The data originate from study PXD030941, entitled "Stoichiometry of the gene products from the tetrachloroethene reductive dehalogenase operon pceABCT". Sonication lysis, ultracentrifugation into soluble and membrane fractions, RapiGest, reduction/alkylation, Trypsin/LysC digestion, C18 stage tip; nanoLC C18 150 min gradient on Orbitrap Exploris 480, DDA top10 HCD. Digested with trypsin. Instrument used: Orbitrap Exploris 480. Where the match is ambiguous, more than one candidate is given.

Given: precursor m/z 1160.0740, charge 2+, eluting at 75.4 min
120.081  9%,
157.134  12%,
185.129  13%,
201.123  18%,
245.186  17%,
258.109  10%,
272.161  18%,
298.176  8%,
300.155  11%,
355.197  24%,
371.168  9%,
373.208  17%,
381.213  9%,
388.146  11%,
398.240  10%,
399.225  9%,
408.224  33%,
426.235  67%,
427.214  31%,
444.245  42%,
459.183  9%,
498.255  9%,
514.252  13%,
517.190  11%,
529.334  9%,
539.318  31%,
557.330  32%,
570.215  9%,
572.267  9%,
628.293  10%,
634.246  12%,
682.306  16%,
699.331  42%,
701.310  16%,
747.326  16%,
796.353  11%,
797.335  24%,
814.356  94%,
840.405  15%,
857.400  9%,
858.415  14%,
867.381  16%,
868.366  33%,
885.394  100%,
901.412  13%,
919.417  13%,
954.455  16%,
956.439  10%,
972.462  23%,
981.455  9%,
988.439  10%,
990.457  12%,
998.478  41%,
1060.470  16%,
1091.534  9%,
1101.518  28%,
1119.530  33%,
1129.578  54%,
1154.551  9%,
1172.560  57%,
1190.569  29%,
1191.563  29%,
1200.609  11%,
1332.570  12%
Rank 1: SLATAIGDEGGFAPSLESNADALL
Assignment confidence: 90%
Other possibilities: none found
Chemical formula: C100H159N25O38 | Monoisotopic mass: 2318.1278 Da | Precursor mass error: +2.4 ppm | Bond coverage: 10 of 23 | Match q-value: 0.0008 | Observed mass: 2318.133 Da | Peptide ends: one end was not made by the enzyme | Stretches of unproven order: S1-L2, G7-E9, P14-A22
Peak labels: y2 +LL (245.186) | y11 (1129.578) | y12 +A (1200.609) | b2 +SL (201.123) | b3 +A (272.161) | b4 +T (373.208) | b5 +A (444.245) | b6 +I (557.330) | b9 +GDE (858.415) | b11 +GG (972.462) | b12 +F (1119.530) | b13 +A (1190.569) | b4-H2O (355.197) | b5-H2O (426.235) | b6-H2O (539.318) | b9-H2O (840.405) | b11-H2O (954.455) | b12-H2O (1101.518) | b13-H2O (1172.560) | a6 (529.334) | a12 (1091.534) | LA-CO internal (157.134) | LA internal (185.129) | ADA internal (258.109) | PSL internal (298.176) | DAL internal (300.155) | SNAD internal (388.146) | PSLES internal (514.252) | PSLESN internal (628.293) | immonium F (120.081) | b13 iso1 (1191.563)